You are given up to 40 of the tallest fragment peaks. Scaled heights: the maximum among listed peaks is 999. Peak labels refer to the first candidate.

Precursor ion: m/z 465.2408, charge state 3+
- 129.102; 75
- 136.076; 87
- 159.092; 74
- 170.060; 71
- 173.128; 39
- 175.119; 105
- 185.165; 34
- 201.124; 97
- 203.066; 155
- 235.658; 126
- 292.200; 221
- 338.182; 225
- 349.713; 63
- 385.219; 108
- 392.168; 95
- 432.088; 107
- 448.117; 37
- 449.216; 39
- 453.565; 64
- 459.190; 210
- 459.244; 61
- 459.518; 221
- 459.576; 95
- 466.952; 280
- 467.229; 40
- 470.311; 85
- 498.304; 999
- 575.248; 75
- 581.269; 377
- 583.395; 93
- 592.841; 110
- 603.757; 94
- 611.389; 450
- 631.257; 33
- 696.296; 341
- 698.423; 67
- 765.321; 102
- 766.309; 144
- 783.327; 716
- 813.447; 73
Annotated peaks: 175.119: y1; 338.182: y2; 467.229: y3; 581.269: y4; 696.296: y5; 783.327: y6; 392.168: y6++; 385.219: b3; 498.304: b4; 611.389: b5; 698.423: b6; 349.713: b6++; 813.447: b7; 449.216: y3-H2O; 765.321: y6-H2O; 470.311: a4; 583.395: a5; 173.128: internal IS-CO; 201.124: internal IS; 203.066: internal SD; 136.076: imm(Y)
Possible identities:
#1 VRELISDNQ(deam)YR | 0.85
#2 VRELISDN(deam)QYR | 0.10
Same sequence; the site is what is uncertain.
Mods: deamidation on Q9
Monoisotopic mass: 1392.6997 Da
Precursor error: +0.6 ppm
Bond coverage: 8 of 10

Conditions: The material is from Homo sapiens. The peptides come from proteins digested with trypsin. Dissociation method: HCD.